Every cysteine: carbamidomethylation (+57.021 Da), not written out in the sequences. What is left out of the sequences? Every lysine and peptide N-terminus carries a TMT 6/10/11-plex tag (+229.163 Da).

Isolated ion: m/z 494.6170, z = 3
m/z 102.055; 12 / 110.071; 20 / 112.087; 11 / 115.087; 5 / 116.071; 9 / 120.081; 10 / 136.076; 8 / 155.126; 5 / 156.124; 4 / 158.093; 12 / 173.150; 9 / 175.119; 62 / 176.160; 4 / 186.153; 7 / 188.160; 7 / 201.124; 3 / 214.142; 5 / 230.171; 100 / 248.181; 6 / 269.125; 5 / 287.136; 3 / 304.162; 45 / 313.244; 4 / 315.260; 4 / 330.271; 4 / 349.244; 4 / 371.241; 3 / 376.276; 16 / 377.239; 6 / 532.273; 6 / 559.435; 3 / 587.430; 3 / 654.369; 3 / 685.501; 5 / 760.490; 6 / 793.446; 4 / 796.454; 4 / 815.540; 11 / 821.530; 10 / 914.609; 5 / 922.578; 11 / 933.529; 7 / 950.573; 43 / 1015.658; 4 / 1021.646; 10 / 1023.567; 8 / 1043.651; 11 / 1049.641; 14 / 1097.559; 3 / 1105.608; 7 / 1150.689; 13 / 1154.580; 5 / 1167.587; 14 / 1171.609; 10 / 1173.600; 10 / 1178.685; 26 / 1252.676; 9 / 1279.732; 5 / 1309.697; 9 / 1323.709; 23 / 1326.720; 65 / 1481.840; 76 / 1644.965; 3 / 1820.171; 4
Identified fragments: imm E 102.06; imm R-NH3 112.09; imm F 120.08; y1-NH3 158.09; y1 175.12; cleaved tag 230.17; y2-NH3 287.14; y2 304.16; a1 349.24; b1 377.24; y4 532.27; b7++ 654.37; b3 821.53; a4 922.58; b4 950.57; a5 1021.65; b5 1049.64; y7 1105.61; a6 1150.69; b6 1178.69; prec 1481.84
Peptide call: FSKEVEER 99%
Theoretical neutral mass: 1480.8291 Da
Error: +0.0 ppm
Matched intensity: 57%
Cleavages seen: 6 of 7
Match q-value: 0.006
Neutral mass: 1480.829 Da
Specificity: one end was not made by the enzyme
Order taken from the database: S2-K3

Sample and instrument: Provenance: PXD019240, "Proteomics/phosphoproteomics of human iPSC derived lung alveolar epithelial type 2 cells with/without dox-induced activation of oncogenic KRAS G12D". Organism(s): Homo sapiens. Experimental condition: strain: iPSC line with NKX2-1 GFP and SFTPC tdTomato reporters; material: iPSC-derived alveolar epithelial type 2 cells; genotype: doxycycline-inducible KRAS G12D in AAVS1; extract: whole proteome; tmt mix: doxycycline vs vehicle. The peptides come from proteins digested with trypsin. The mass spectrometer was Q Exactive HF-X. Charge deconvolution was applied to those fragments whose charge was readable.